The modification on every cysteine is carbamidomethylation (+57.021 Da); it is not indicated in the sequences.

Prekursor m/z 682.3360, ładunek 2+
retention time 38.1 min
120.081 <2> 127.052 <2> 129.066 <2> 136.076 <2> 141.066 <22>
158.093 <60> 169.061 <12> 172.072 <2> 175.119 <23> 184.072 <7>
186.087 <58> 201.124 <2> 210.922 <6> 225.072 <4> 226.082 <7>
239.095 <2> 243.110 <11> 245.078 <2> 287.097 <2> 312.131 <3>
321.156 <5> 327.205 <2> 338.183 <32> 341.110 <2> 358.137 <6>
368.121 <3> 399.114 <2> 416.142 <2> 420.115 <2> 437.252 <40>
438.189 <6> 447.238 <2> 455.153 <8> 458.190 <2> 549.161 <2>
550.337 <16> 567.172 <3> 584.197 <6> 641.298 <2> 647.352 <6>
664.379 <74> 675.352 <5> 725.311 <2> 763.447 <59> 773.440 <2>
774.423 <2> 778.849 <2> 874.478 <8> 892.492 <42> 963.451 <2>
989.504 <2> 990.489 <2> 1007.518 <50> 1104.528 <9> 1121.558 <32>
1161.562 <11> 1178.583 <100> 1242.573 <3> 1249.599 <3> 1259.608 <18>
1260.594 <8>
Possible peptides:
#1 NAGNDEVNIVYR, 99%
PTMs: none | Precursor mass error: +3.4 ppm | Explained intensity: 85% | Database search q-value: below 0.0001 | Protein match: Ribosome hibernation promoting factor (yfiA, Q57FL6) | Location: 164-175 | Order not shown by the fragments: N1-A2
Ions assigned:
* 1178.58 = y(10)
* 664.38 = y(5)
* 158.09 = a(2)
* 763.45 = y(6)
* 186.09 = b(2)
* 1007.52 = y(8)
* 892.49 = y(7)
* 437.25 = y(3)
* 1121.56 = y(9)
* 338.18 = y(2)
* 175.12 = y(1)
* 550.34 = y(4)
* 169.06 = b(2)-NH3
* 1161.56 = y(10)-NH3
* 243.11 = b(3)
* 1104.53 = y(9)-NH3
* 874.48 = y(7)-H2O
* 455.15 = b(5)-NH3
* 226.08 = b(3)-NH3
* 584.20 = b(6)-NH3
* 358.14 = int. AGND
* 647.35 = y(5)-NH3
* 321.16 = y(2)-NH3
* 287.10 = int. GND
* 327.21 = int. VNI
* 416.14 = int. GNDE
* 136.08 = Y immonium
* 458.19 = int. NDEV
* 990.49 = y(8)-NH3
* 989.50 = y(8)-H2O
* 245.08 = int. DE
* 172.07 = int. GN
* 129.07 = int. AG

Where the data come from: Sample species: Brucella abortus. The sample: strain: 104-M; material: cells. Digest: trypsin. The instrument in this experiment was Q Exactive.